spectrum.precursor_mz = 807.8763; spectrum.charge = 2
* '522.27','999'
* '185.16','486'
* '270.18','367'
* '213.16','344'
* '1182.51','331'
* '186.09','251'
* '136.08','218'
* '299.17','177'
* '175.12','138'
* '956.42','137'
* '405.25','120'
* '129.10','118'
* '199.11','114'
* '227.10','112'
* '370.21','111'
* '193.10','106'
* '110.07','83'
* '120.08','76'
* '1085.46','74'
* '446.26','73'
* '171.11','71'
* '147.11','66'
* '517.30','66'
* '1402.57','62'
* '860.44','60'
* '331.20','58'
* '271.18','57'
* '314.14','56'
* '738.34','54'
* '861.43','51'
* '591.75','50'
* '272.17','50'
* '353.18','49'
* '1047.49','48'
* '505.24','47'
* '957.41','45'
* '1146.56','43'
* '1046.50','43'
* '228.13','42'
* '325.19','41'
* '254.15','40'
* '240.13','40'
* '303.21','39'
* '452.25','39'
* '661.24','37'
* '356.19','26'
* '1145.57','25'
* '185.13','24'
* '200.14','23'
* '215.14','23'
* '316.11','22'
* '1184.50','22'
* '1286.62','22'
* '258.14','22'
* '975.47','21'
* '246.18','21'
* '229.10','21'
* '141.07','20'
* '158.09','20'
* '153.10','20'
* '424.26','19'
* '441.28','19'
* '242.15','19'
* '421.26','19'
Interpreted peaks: 175.12 = y1; 522.27 = y4; 738.34 = y6; 956.42 = y8; 1085.46 = y9; 1182.51 = y10; 591.75 = y10^2; 213.16 = b2; 270.18 = b3; 158.09 = y1-17; 505.24 = y4-17; 185.16 = a2; 199.11 = int PE-28; 227.10 = int PE; 314.14 = int PES; 136.08 = Y immonium
Call: LVGYPESMTDPSYR, 0.99
Error: -0.9 ppm | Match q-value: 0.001 | Protein match: Carbamoyl phosphate synthase arginine-specific small chain (arg-2, P22572) | Residues whose order the peaks leave open: L1-V2, S7-M8, T9-D10, P11-Y13

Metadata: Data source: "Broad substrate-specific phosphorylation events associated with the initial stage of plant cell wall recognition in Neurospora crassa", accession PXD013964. Sample: Neurospora crassa. Sample details: strain: FGSC 2489; genotype: wild type; medium: Vogel's salts, pre-grown on 2% sucrose; treatment: cellobiose; dose: 0.5%; time: 2 minute. Protease used: trypsin. Spectra were acquired on Q Exactive.